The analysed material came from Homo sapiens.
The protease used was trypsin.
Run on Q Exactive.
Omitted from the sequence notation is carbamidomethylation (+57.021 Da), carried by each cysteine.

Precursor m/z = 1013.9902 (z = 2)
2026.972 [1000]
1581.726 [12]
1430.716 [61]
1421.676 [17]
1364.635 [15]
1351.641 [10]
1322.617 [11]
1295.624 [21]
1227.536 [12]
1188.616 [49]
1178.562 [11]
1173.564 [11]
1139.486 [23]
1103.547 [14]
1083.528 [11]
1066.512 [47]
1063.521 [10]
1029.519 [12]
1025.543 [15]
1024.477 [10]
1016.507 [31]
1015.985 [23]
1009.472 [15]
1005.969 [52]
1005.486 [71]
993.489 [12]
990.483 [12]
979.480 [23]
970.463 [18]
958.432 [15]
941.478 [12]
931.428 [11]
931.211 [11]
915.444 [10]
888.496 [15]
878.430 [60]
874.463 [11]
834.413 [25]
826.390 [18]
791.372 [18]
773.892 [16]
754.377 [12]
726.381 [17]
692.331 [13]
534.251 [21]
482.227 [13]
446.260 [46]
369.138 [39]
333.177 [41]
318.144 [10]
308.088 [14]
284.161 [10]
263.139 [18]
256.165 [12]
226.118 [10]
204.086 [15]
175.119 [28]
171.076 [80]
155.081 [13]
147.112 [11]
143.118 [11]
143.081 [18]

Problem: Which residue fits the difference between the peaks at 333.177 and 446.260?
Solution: The spacing of 113.083 matches leucine or isoleucine (L/I), whose residue mass is 113.084.

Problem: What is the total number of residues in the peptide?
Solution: Peptide length = 17 residues.

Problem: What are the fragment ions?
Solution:
2026.972 → prec
1005.486 → prec-17^2+
1430.716 → y12
1188.616 → y10
446.260 → y4
333.177 → y3
369.138 → b3
1139.486 → b9
791.372 → b13^2+
1025.543 → y9
888.496 → y8
482.227 → b4
1581.726 → b13
147.112 → y1

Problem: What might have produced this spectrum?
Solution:
1. (-17.03)-QEQIDNQYHSLLELGEK (firm)

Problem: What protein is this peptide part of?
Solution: Isoform 3 of Spectrin alpha chain, non-erythrocytic 1 (SPTAN1, Q13813-3), residues 1046 to 1062.

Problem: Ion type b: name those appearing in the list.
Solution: b3, b4, b9 and b13.